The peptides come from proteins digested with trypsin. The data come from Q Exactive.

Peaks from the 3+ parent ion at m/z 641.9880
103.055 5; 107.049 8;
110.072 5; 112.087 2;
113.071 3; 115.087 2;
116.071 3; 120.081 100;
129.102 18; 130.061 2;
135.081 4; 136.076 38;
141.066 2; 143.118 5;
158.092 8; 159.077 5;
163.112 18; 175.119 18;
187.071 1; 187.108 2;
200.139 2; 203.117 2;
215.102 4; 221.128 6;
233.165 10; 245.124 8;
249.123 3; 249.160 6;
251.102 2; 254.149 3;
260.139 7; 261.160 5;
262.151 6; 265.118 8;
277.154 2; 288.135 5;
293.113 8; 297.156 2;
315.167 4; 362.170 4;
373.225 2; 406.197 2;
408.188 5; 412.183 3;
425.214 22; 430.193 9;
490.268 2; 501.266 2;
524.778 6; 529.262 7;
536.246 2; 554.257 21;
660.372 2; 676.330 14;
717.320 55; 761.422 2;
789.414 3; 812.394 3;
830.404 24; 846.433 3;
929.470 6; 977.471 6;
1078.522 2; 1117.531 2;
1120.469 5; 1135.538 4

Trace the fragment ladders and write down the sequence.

Precursor at m/z 641.9880 and 3+, hence neutral mass 1922.942 Da.

Reading the y ions from the C-terminus, with water plus a proton (19.018) as the start:
y1 175.119: +156.101 = R
y2 262.151: +87.032 = S
y3 425.214: +163.063 = Y
y4 554.257: +129.043 = E
y5 717.320: +163.063 = Y
y6 830.404: +113.084 = L/I
y7 977.471: +147.067 = F
y8 1078.522: +101.051 = T
y9 1135.538: +57.016 = G
End of the y ladder to MH+: 788.41 = residues not identified by this step

b-ion series, N-terminus onward, starting at 1.007 (a proton):
b? 187.071: +186.064 = a gap that may be W, or A + D, or E + G (this step gives no order)
b? 315.167: +128.096 = K
b? 430.193: +115.026 = D
b? 529.262: +99.069 = V
b? 676.330: +147.068 = F
b? 789.414: +113.084 = L/I
b? 846.433: +57.019 = G

These steps get as far as [gap 186.064]KDVFLGTFLYEYSR, leaving the gaps open. Any L could be I.

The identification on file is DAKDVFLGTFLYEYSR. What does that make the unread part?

186.064 Da is DA, whose residues add up to 186.064.
Peptide mass: 1922.941 Da (calculated).

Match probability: 99%
Annotation:
- 175.119: y1
- 262.151: y2
- 425.214: y3
- 554.257: y4
- 717.320: y5
- 830.404: y6
- 977.471: y7
- 1078.522: y8
- 1135.538: y9
- 187.071: b2
- 315.167: b3
- 430.193: b4
- 529.262: b5
- 676.330: b6
- 789.414: b7
- 846.433: b8
- 158.092: y1-17
- 245.124: y2-17
- 408.188: y3-17
- 536.246: y4-18
- 812.394: y6-18
- 1117.531: y9-18
- 297.156: b3-18
- 412.183: b4-18
- 929.470: b9-18
- 159.077: a2
- 501.266: a5
- 761.422: a7
- 187.108: int. DV-28
- 200.139: int. AK
- 215.102: int. DV
- 221.128: int. TF-28
- 233.165: int. FL-28
- 249.123: int. TF
- 249.160: int. LY-28
- 251.102: int. YS
- 261.160: int. FL
- 265.118: int. YE-28
- 277.154: int. LY
- 293.113: int. YE
- 362.170: int. DVF
- 406.197: int. LYE
- 490.268: int. KDVF
- 112.087: immonium R-17
- 120.081: immonium F
- 136.076: immonium Y